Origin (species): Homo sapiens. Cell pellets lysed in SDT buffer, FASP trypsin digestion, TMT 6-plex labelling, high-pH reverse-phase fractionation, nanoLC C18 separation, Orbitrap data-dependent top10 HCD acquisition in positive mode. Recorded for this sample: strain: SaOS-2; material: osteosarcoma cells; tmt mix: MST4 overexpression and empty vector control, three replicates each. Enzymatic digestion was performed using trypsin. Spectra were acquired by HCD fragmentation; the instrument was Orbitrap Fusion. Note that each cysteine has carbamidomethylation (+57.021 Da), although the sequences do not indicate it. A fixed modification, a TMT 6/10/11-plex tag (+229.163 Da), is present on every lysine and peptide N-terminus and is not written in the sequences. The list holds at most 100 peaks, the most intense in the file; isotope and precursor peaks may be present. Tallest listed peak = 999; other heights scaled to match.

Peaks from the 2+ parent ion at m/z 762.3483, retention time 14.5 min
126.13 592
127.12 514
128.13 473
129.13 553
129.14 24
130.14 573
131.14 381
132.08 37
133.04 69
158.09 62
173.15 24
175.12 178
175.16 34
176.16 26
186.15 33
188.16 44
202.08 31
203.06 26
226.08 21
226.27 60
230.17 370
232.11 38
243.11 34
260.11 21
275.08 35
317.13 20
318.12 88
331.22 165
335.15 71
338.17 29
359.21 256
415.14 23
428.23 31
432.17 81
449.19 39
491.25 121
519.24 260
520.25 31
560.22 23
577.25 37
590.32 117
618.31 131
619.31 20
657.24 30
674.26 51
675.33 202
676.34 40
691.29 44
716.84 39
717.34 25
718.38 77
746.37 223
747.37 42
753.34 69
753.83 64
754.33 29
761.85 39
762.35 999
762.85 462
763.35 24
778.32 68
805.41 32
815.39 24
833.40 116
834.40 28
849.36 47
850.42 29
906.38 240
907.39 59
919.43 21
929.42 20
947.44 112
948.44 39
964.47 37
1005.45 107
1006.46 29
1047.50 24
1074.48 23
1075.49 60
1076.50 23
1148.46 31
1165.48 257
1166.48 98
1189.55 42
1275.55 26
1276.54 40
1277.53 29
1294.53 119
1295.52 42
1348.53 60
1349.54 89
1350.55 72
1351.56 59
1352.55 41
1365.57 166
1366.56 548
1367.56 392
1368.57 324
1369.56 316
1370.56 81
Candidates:
1) ECVGASNQNCR (prob. 99%)
Bond coverage: 10 of 10
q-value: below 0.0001
Protein: Acetyl-coenzyme A transporter 1 (SLC33A1, O00400)
Position in protein: 478-488
Taxon: Homo sapiens
Observed mass: 1522.682 Da
Residues the ladder does not order: none
Annotation: [(126.13, "tag reporter"), (127.12, "tag reporter"), (128.13, "tag reporter"), (129.13, "tag reporter"), (129.14, "tag reporter"), (130.14, "tag reporter"), (131.14, "tag reporter"), (133.04, "immonium C(cam)"), (158.09, "y1-NH3"), (175.12, "y1"), (202.08, "internal-SN"), (230.17, "intact tag"), (232.11, "internal-CV-CO"), (243.11, "internal-NQ"), (260.11, "internal-CV"), (275.08, "internal-NC"), (317.13, "internal-CVG"), (318.12, "y2-NH3"), (331.22, "a1"), (335.15, "y2"), (359.21, "b1"), (432.17, "y3-NH3"), (449.19, "y3"), (491.25, "a2"), (519.24, "b2"), (520.25, "b2 M+1"), (560.22, "y4-NH3"), (577.25, "y4"), (590.32, "a3"), (618.31, "b3"), (619.31, "b3 M+1"), (674.26, "y5-NH3"), (675.33, "b4"), (676.34, "b4 M+1"), (691.29, "y5"), (718.38, "a5"), (746.37, "b5"), (747.37, "b5 M+1"), (753.34, "prec-H2O++"), (753.83, "prec-NH3++"), (754.33, "prec-NH3++ M+1"), (762.35, "prec++"), (762.85, "prec++ M+1"), (763.35, "prec++ M+2"), (778.32, "y6"), (805.41, "a6"), (815.39, "b6-H2O"), (833.40, "b6"), (834.40, "b6 M+1"), (849.36, "y7"), (906.38, "y8"), (907.39, "y8 M+1"), (947.44, "b7"), (948.44, "b7 M+1"), (1005.45, "y9"), (1006.46, "y9 M+1"), (1047.50, "a8"), (1075.49, "b8"), (1076.50, "b8 M+1"), (1148.46, "y10-NH3"), (1165.48, "y10"), (1166.48, "y10 M+1"), (1189.55, "b9")]